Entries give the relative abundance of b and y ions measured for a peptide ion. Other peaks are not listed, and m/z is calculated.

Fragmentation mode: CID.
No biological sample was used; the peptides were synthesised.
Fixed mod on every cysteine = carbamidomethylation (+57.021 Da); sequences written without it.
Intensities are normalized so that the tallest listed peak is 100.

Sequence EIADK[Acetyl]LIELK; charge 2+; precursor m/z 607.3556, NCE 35
243.134:9 <b2+>
260.197:31 <y2+>
314.171:2 <b3+>
356.697:3 <b6++>
389.239:100 <y3+>
393.260:2 <y6++>
429.198:4 <b4+>
450.774:14 <y7++>
477.761:5 <b8++>
486.292:38 <y8++>
502.324:47 <y4+>
542.834:2 <y9++>
599.304:9 <b5+>
615.408:33 <y5+>
712.388:10 <b6+>
785.513:16 <y6+>
825.472:17 <b7+>
900.540:20 <y7+>
954.514:17 <b8+>
971.577:47 <y8+>
1067.598:12 <b9+>
1084.661:2 <y9+>

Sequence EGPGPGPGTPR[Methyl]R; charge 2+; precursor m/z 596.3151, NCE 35
175.119:2 <y1+>
349.209:2 <y6++>
426.246:6 <y8++>
442.288:2 <y3+>
454.757:4 <y9++>
495.220:6 <b6+>
503.283:15 <y10++>
531.794:100 <y11++>
697.410:2 <y6+>
1017.511:5 <b11+>

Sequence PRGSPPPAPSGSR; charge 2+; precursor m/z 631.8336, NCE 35
254.161:28 <b2+>
262.151:2 <y2+>
311.183:6 <b3+>
319.172:6 <y3+>
345.190:6 <b7++>
380.709:8 <b8++>
384.704:11 <y8++>
398.215:23 <b4+>
433.230:32 <y9++>
476.746:8 <y10++>
495.267:2 <b5+>
503.257:26 <y5+>
544.778:3 <b12++>
574.294:26 <y6+>
583.307:18 <y12++>
592.320:9 <b6+>
671.347:29 <y7+>
689.373:2 <b7+>
760.410:35 <b8+>
768.400:26 <y8+>
857.463:3 <b9+>
865.453:77 <y9+>
952.485:23 <y10+>
1001.516:5 <b11+>
1009.506:100 <y11+>
1088.548:3 <b12+>

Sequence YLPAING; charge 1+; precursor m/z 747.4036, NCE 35
303.166:2 <y3+>
374.207:1 <b3+>
445.245:12 <b4+>
471.256:100 <y5+>
558.329:57 <b5+>
672.372:16 <b6+>

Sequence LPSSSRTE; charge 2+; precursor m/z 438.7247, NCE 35
211.144:12 <b2+>
298.176:2 <b3+>
333.656:2 <y6++>
365.198:2 <b7++>
382.183:100 <y7++>
492.241:4 <y4+>
579.273:6 <y5+>
666.305:30 <y6+>
763.358:7 <y7+>

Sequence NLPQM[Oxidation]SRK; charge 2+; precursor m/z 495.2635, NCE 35
147.113:1 <y1+>
228.134:9 <b2+>
325.187:2 <b3+>
381.700:100 <y6++>
390.246:1 <y3+>
422.211:2 <b7++>
438.242:11 <y7++>
453.246:1 <b4+>
537.281:2 <y4+>
665.340:2 <y5+>
762.393:55 <y6+>
843.414:4 <b7+>
875.477:1 <y7+>

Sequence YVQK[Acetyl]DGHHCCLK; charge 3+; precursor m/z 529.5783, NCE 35
263.139:17 <b2+>
359.162:3 <y5++>
391.198:4 <b3+>
427.692:1 <y6++>
435.709:5 <b7++>
456.202:15 <y7++>
504.238:1 <b8++>
513.716:9 <y8++>
561.303:2 <b4+>
580.258:2 <y4+>
598.769:40 <y9++>
662.798:100 <y10++>
676.330:6 <b5+>
712.332:13 <y11++>
717.317:4 <y5+>
720.811:4 <b11++>
911.397:2 <y7+>

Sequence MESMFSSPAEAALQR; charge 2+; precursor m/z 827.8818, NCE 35
261.090:4 <b2+>
303.178:6 <y2+>
348.122:8 <b3+>
416.262:14 <y3+>
428.238:2 <y8++>
471.754:1 <y9++>
479.163:8 <b4+>
487.299:14 <y4+>
515.270:2 <y10++>
558.336:14 <y5+>
588.804:2 <y11++>
626.231:13 <b5+>
654.324:5 <y12++>
687.378:13 <y6+>
697.840:15 <y13++>
713.263:13 <b6+>
758.416:5 <y7+>
762.362:3 <y14++>
800.295:26 <b7+>
855.468:100 <y8+>
897.348:2 <b8+>
942.500:50 <y9+>
968.385:11 <b9+>
1029.532:64 <y10+>
1097.428:4 <b10+>
1168.465:9 <b11+>
1176.601:34 <y11+>
1239.502:8 <b12+>
1307.641:4 <y12+>
1352.586:3 <b13+>
1394.673:5 <y13+>
1480.645:6 <b14+>